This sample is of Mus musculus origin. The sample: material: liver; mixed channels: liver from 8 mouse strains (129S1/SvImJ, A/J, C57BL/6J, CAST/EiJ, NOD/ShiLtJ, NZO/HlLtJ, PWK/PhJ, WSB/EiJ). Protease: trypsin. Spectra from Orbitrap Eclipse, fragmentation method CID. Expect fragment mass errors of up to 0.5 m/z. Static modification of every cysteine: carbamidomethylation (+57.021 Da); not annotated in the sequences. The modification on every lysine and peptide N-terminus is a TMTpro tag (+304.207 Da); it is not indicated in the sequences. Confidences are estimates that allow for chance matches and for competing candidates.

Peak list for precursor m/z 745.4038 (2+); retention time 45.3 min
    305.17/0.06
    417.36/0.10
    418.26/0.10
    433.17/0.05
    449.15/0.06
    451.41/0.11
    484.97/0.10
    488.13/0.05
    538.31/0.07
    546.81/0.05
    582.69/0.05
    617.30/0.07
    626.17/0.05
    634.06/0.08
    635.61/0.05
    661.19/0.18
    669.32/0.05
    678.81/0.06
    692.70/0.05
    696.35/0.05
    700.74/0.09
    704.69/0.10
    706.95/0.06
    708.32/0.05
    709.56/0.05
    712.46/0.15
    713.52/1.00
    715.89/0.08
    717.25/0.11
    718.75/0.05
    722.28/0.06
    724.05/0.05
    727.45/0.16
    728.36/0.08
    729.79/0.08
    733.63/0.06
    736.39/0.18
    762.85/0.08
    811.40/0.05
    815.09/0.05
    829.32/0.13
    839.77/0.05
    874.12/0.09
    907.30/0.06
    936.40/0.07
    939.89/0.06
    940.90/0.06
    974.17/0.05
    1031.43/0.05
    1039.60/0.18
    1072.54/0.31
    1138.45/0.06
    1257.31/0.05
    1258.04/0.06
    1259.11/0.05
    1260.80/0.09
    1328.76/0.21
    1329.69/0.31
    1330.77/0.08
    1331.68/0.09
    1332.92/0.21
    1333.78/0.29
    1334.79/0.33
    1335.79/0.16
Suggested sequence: LQDCMSK (90%)
Chemical formula: C50[13C]14H110N12[15N]4O19S2
Intensity explained: 18%
Bonds covered: 5 of 6
Species: Mus musculus
Precursor neutral mass: 1488.793 Da
Stretches of unproven order: Q2-D3
Fragment ions:
    305.17/0.06 unassigned
    417.36/0.10 unassigned
    418.26/0.10 unassigned
    433.17/0.05 unassigned
    449.15/0.06 unassigned
    451.41/0.11 y(1)
    484.97/0.10 unassigned
    488.13/0.05 unassigned
    538.31/0.07 y(2)
    546.81/0.05 unassigned
    582.69/0.05 unassigned
    617.30/0.07 unassigned
    626.17/0.05 unassigned
    634.06/0.08 unassigned
    635.61/0.05 unassigned
    661.19/0.18 b(3)
    669.32/0.05 y(3)
    678.81/0.06 unassigned
    692.70/0.05 unassigned
    696.35/0.05 unassigned
    700.74/0.09 unassigned
    704.69/0.10 unassigned
    706.95/0.06 unassigned
    708.32/0.05 unassigned
    709.56/0.05 unassigned
    712.46/0.15 unassigned
    713.52/1.00 unassigned
    715.89/0.08 unassigned
    717.25/0.11 unassigned
    718.75/0.05 unassigned
    722.28/0.06 unassigned
    724.05/0.05 unassigned
    727.45/0.16 unassigned
    728.36/0.08 unassigned
    729.79/0.08 unassigned
    733.63/0.06 unassigned
    736.39/0.18 p-18^2
    762.85/0.08 unassigned
    811.40/0.05 y(4)-18
    815.09/0.05 unassigned
    829.32/0.13 y(4)
    839.77/0.05 unassigned
    874.12/0.09 unassigned
    907.30/0.06 unassigned
    936.40/0.07 unassigned
    939.89/0.06 unassigned
    940.90/0.06 unassigned
    974.17/0.05 unassigned
    1031.43/0.05 unassigned
    1039.60/0.18 b(6)
    1072.54/0.31 y(6)
    1138.45/0.06 unassigned
    1257.31/0.05 unassigned
    1258.04/0.06 unassigned
    1259.11/0.05 unassigned
    1260.80/0.09 unassigned
    1328.76/0.21 unassigned
    1329.69/0.31 unassigned
    1330.77/0.08 unassigned
    1331.68/0.09 unassigned
    1332.92/0.21 unassigned
    1333.78/0.29 unassigned
    1334.79/0.33 unassigned
    1335.79/0.16 unassigned